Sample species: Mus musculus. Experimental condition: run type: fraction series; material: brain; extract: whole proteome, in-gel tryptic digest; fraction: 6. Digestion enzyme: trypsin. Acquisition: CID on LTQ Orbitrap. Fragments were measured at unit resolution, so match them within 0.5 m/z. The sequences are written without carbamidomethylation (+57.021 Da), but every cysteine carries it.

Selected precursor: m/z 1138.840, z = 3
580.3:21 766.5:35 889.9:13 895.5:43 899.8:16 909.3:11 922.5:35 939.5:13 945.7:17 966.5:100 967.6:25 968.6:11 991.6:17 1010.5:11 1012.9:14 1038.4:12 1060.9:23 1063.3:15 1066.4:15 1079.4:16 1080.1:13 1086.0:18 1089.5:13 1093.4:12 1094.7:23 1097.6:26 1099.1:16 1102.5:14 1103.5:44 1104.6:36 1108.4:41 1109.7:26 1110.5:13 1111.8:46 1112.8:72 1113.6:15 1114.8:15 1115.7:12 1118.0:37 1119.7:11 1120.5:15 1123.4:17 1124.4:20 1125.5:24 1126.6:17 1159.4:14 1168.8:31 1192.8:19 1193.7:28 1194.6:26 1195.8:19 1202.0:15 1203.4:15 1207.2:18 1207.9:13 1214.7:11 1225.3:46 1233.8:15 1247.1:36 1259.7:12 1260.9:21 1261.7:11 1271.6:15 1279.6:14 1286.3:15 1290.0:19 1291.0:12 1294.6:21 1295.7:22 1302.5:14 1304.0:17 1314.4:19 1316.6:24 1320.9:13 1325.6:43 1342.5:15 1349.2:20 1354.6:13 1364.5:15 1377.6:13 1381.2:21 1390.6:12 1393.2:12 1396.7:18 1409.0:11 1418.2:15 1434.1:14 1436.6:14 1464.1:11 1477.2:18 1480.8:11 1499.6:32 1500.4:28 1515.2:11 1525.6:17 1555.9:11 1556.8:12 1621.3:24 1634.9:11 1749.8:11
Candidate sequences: {"IN[+0.9840]GCYEALSGGATTEGFEDFTGGIAEWYELR": "very likely"}
PTMs: deamidation on N2; Calculated monoisotopic mass: 3413.5034 Da; Matched intensity: 31%; Bonds covered: 12 of 30; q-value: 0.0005; Observed mass: 3413.498 Da; Order taken from the database: I1-L8, S9-T13, G16-E18, D19-T21, E29-R31
Peak labels:
| m/z | ion |
|---|---|
| 966.5 | y7 |
| 1225.3 | b24²⁺ |
| 1111.8 | b21²⁺ |
| 895.5 | y6 |
| 1247.1 | y23²⁺ |
| 922.5 | b8 |
| 766.5 | y5 |
| 1499.6 | b28²⁺ |
| 1168.8 | b23²⁺ |
| 1193.7 | y10 |
| 967.6 | y7 13C |
| 1060.9 | y18²⁺ or b20²⁺ |
| 1295.7 | b13 |
| 580.3 | y4 |
| 1260.9 | b25²⁺ |
| 1396.7 | b14 |
| 991.6 | b9-H2O |
| 945.7 | y16²⁺ |
| 1418.2 | b27²⁺ |
| 1556.8 | y13 |
| 1119.7 | y9-NH3 |